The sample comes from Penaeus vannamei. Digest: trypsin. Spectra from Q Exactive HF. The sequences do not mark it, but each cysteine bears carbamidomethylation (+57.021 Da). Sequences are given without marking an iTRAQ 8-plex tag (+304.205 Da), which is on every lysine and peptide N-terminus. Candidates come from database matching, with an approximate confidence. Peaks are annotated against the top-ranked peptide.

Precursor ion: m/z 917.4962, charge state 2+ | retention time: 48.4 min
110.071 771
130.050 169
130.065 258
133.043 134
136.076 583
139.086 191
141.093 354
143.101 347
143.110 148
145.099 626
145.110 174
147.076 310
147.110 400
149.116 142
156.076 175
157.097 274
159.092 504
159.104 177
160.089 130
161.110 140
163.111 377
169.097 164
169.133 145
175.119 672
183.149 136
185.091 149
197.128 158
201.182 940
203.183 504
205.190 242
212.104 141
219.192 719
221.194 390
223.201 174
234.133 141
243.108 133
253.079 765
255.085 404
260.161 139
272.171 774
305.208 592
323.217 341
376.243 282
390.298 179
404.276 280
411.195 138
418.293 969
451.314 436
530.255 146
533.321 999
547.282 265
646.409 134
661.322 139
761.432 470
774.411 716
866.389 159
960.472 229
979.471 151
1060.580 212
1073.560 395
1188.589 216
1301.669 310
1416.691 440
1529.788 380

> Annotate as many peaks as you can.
[(175.119, "y1 +R"), (547.282, "y5"), (661.322, "y6 +N"), (774.411, "y7 +I"), (960.472, "y9 +AD"), (1073.560, "y10 +I"), (1188.589, "y11 +N[Deamidated]"), (1301.669, "y12 +I"), (1416.691, "y13 +D"), (418.293, "b1 +I"), (533.321, "b2 +D"), (646.409, "b3 +I"), (761.432, "b4 +N[Deamidated]"), (1060.580, "b7 +IAD"), (530.255, "y5-NH3"), (390.298, "a1")]

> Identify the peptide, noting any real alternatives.
IDIN[Deamidated]IADINPTSSR
Estimated probability: 99%

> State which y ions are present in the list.
y1, y5, y6, y7, y9, y10, y11, y12 and y13.

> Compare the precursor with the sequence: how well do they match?
The mass error is -0.4 ppm, as the calculated m/z is 917.4966.

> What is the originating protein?
Beta-1,3-glucan-binding protein (P81182), residues 761 to 774; number of other genes with the same peptide: 2.

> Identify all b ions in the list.
b1, b2, b3, b4 and b7.